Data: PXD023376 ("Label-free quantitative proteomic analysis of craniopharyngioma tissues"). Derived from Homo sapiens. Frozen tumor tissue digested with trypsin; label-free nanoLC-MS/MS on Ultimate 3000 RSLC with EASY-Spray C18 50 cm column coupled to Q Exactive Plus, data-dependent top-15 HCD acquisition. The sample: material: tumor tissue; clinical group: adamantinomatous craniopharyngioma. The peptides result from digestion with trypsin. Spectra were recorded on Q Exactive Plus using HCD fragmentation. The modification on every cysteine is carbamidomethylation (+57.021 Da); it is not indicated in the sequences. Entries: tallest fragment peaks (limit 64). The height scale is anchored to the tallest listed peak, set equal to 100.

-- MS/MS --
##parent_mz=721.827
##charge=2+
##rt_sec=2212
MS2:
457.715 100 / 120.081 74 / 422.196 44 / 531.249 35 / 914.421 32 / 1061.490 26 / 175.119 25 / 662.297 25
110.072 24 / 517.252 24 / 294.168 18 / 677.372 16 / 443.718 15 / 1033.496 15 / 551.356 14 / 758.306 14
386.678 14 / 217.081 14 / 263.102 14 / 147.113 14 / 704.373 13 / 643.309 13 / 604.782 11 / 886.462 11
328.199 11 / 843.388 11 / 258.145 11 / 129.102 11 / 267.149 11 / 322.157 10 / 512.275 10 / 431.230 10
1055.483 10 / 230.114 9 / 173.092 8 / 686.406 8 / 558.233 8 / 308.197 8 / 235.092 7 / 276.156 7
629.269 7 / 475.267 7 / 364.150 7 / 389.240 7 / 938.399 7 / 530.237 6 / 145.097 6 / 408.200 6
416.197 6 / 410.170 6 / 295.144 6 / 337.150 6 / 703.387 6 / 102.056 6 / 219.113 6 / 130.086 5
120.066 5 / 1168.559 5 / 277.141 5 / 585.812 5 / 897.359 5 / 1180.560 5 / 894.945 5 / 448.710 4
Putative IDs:
- HRHPDEAAFFDT | 0.99
Formula: C64H87N19O20; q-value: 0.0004; Organism: Homo sapiens; Cleavage: one end was not made by the enzyme
Peak identities:
m/z 102.056: y1-H2O
m/z 110.072: immonium H
m/z 120.066: y1
m/z 120.081: immonium F
m/z 217.081: y2-H2O
m/z 219.113: internal AF
m/z 235.092: y2
m/z 263.102: internal FD
m/z 267.149: internal FF-CO
m/z 276.156: b2-H2O
m/z 277.141: b2-NH3
m/z 294.168: b2
m/z 295.144: internal FF
m/z 364.150: y3-H2O
m/z 386.678: b6^2
m/z 410.170: internal FFD
m/z 422.196: b7^2
m/z 431.230: b3
m/z 448.710: b8-H2O^2
m/z 457.715: b8^2
m/z 531.249: b9^2
m/z 604.782: b10^2
m/z 643.309: b5
m/z 662.297: b11^2
m/z 843.388: b7
m/z 897.359: y8-H2O
m/z 914.421: b8
m/z 1033.496: a9
m/z 1061.490: b9